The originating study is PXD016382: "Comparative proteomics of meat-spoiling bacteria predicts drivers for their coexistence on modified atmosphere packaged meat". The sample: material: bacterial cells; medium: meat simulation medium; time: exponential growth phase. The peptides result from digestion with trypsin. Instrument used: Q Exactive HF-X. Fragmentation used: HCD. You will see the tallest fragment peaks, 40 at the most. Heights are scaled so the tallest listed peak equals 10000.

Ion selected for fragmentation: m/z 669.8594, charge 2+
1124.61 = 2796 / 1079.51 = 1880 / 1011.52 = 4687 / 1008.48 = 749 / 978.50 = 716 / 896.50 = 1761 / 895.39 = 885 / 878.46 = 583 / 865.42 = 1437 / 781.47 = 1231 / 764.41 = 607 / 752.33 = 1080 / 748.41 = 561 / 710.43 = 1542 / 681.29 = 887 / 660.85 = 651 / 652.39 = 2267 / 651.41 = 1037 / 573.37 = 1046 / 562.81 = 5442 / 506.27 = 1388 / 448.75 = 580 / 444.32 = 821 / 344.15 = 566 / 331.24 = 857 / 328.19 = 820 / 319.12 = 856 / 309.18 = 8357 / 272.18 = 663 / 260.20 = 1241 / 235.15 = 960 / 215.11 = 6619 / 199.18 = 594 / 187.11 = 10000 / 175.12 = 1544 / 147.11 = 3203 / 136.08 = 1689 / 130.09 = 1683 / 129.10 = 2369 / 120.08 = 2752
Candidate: DVLDDAHELALK (firm)
Elemental formula: C58H95N15O21; Monoisotopic mass: 1337.6827 Da; Share of listed intensity explained: 63%; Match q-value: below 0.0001; Order not fixed by the main ion series: D1-V2
Labelled peaks:
129.10,y1-H2O
130.09,y1-NH3
147.11,y1
187.11,a2
215.11,b2
260.20,y2
328.19,b3
344.15,int. LDD
444.32,y4
448.75,y8++
506.27,y9++
562.81,y10++
573.37,y5
660.85,p-H2O++
710.43,y6
781.47,y7
895.39,b8
1008.48,b9
1011.52,y9
1079.51,b10
1124.61,y10